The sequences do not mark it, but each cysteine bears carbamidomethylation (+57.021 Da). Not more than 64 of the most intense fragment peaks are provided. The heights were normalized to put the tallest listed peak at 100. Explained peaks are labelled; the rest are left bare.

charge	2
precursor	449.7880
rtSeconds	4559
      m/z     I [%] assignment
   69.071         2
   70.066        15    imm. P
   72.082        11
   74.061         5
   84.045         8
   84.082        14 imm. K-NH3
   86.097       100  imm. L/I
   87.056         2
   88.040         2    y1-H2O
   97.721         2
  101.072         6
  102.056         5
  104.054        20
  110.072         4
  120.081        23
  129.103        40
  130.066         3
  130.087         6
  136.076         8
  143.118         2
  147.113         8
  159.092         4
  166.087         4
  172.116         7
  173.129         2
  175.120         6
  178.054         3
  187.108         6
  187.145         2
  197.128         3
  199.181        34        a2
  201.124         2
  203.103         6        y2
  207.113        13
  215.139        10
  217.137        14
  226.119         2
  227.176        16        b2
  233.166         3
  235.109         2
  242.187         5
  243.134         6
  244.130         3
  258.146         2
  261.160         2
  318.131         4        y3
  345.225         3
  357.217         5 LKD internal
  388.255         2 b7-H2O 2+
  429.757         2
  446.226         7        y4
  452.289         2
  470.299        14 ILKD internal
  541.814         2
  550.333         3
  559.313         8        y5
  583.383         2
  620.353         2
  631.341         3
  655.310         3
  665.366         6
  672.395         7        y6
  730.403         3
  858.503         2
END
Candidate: LLILKDPS
Confidence: 0.75

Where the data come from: The specimen is from Nematostella vectensis. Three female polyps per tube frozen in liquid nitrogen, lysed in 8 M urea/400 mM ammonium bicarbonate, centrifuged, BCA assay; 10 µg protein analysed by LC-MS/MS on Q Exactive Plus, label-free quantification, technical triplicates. Sample details: material: whole polyps (3 females pooled); strain: North Carolina population; treatment: control (20 °C, normal conditions). Digestion: trypsin. Spectra were acquired by HCD fragmentation.